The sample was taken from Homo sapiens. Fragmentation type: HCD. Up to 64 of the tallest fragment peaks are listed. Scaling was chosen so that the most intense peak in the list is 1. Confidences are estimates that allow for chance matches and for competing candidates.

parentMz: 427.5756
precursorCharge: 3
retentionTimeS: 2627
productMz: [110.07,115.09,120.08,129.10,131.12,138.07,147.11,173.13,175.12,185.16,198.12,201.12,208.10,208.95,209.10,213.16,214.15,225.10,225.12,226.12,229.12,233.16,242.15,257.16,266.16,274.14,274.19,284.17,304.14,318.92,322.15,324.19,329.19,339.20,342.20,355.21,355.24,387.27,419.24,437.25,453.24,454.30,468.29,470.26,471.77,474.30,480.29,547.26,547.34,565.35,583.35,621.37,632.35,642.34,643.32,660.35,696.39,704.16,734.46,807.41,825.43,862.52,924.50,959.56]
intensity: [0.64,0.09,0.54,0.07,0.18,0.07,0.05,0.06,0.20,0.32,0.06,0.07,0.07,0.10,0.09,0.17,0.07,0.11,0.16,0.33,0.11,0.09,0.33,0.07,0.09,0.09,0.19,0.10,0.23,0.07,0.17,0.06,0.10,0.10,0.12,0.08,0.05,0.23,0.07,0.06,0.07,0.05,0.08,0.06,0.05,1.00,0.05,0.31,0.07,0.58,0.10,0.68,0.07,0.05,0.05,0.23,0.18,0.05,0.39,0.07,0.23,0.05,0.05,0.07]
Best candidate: PSHPQLFSIVR (0.99)
Molecular formula: C59H93N17O15 | Precursor mass error: +1.0 ppm | Intensity explained: 68% | Backbone bonds with an ion: 8 of 10 | Source protein: Folliculin (FLCN, Q8NFG4) | Organism: Homo sapiens | Observed mass: 1279.705 Da | Stretches of unproven order: P1-H3
Interpreted peaks: {"y4": 474.30, "y5": 621.37, "H immonium": 110.07, "F immonium": 120.08, "y6": 734.46, "int QL": 242.15, "int PQ": 226.12, "int IV-CO": 185.16, "b5": 547.26, "y3": 387.27, "b6": 660.35, "b3-H2O": 304.14, "y1": 175.12, "y2": 274.19, "int IV": 213.16, "b3": 322.15, "int SH": 225.10, "int PQL": 339.20, "b5++": 274.14, "y2-NH3": 257.16, "b7": 807.41, "y8": 959.56, "int QL-CO": 214.15, "int SI": 201.12, "a6": 632.35, "int SI-CO": 173.13, "int PQ-CO": 198.12, "y8++": 480.29, "b6-NH3": 643.32, "b6-H2O": 642.34, "y7": 862.52, "y8-NH3++": 471.77}